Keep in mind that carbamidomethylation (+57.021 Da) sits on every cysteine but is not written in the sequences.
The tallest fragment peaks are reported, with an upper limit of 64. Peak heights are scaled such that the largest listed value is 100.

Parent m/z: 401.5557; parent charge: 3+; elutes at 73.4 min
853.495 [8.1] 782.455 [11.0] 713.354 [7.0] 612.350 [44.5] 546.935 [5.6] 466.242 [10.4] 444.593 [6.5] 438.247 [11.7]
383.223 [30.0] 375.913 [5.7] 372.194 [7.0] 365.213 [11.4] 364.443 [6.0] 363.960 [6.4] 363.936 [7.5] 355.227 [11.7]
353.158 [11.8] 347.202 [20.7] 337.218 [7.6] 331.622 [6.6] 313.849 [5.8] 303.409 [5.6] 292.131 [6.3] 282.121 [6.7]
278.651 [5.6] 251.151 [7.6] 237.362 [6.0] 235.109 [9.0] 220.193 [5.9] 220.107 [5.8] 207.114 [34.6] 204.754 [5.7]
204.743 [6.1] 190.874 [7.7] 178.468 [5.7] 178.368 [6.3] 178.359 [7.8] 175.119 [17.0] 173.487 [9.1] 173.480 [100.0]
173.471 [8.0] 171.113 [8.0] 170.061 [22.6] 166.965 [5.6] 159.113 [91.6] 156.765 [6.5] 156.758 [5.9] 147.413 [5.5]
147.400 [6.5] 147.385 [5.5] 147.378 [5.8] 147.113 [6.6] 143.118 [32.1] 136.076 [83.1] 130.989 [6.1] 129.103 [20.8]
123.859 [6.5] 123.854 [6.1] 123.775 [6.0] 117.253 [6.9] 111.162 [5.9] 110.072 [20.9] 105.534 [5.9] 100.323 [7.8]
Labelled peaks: [(110.072, "immonium H"), (129.103, "y1-H2O"), (136.076, "immonium Y"), (147.113, "y1"), (159.113, "a2"), (282.121, "internal-GSH"), (292.131, "internal-YAG"), (353.158, "internal-AGSH"), (383.223, "y8-NH3++"), (612.350, "y6"), (782.455, "y8"), (853.495, "y9")]
Match: SVYAGIAGSHIK (strong)
Formula: C54H87N15O16
Mass error: -0.2 ppm
Explained intensity: 38%
Bond coverage: 4 of 11
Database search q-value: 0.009
From protein: Cell division protein FtsA (ftsA, Q728V2)
Species: Nitratidesulfovibrio vulgaris
Precursor neutral mass: 1201.645 Da
Stretches of unproven order: S1-Y3, G5-I6, A7-I11

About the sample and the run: This sample is of Nitratidesulfovibrio vulgaris str. Hildenborough origin. Sample details: strain: Hildenborough DSM 644; material: whole cell pellet; treatment: no sulfamethoxazole; dose: 0 µM; medium: hydrogen, acetate, sulfate; time: day 31, late stationary phase; extract: tryptic digest of crude extract. Proteolytic enzyme: trypsin. Spectra from Orbitrap Fusion, fragmentation method HCD.